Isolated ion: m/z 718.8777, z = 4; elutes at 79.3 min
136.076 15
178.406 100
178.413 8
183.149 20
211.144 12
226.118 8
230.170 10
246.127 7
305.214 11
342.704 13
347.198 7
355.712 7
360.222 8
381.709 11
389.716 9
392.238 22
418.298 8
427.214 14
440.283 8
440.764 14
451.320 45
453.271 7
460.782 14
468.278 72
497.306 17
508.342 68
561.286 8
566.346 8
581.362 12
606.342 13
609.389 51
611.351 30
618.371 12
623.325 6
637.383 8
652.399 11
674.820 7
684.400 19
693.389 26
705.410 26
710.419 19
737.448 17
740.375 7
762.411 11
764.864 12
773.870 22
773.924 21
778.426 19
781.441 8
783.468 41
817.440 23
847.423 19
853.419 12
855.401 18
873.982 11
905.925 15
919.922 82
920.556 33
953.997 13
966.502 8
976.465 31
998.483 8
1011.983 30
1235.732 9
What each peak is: 451.320 y1 +K[+304.2071]; 508.342 y2 +G; 609.389 y3 +T; 737.448 y4 +Q; 773.924 y11++; 817.440 y12++ +S; 873.982 y13++ +L; 953.997 y14++ +C[+57.0215]; 468.278 b1 +[+304.2071]-Y; 693.389 b3 +PQ; 853.419 b4 +C[+57.0215]; 966.502 b5 +L; 360.222 y4-H2O++; 440.283 a1; 136.076 immonium Y; 305.214 cleaved tag
ID: [+304.2071]-YPQC[+57.0215]LC[+57.0215]LSPTYELALQTGK[+304.2071], carrying a sodium ion in place of a proton (+21.982 Da) at an undetermined site (prob. 90%)

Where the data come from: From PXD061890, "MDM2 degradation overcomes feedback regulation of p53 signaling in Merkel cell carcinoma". This one is from Homo sapiens. The digest was prepared with trypsin. Measured on Orbitrap Fusion Lumos (HCD).